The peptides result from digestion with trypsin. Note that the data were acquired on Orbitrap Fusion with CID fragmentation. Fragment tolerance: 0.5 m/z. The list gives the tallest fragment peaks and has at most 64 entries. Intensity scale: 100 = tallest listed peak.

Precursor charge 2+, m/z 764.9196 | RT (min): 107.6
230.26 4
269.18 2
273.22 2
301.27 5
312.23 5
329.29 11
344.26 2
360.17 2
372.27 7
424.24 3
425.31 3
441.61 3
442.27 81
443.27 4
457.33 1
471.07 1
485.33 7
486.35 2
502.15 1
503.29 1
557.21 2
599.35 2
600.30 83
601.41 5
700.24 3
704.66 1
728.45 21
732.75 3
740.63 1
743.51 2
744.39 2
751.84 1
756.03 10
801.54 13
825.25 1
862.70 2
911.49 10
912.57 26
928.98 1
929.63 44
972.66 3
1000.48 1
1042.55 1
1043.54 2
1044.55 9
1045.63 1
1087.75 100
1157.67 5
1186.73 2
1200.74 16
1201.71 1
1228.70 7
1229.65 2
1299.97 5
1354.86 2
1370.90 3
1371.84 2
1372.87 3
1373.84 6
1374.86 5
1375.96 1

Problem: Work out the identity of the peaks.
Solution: y3 +PGR at 329.29, y4 +I at 442.27, y7 +PFD at 801.54, y8 +Q at 929.63, y9 +D at 1044.55, y10 +L at 1157.67, y11 +A at 1228.70, b1 +[TMT6plex]-A at 301.27, b2 +A at 372.27, b3 +L at 485.33, b4 +D at 600.30, b5 +Q at 728.45, b7 +PF at 972.66, b8 +D at 1087.75, b9 +I at 1200.74, y3-NH3 at 312.23, y4-H2O at 424.24, y8-H2O at 911.49, y8-NH3 at 912.57, prec-H2O++ at 756.03, y4 13C at 443.27, b3 13C at 486.35, b4 13C at 601.41, y9 13C at 1045.63, b9 13C at 1201.71, y11 13C at 1229.65

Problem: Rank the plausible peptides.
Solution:
1. [TMT6plex]-AALDQPFDIPGR	very high, 99%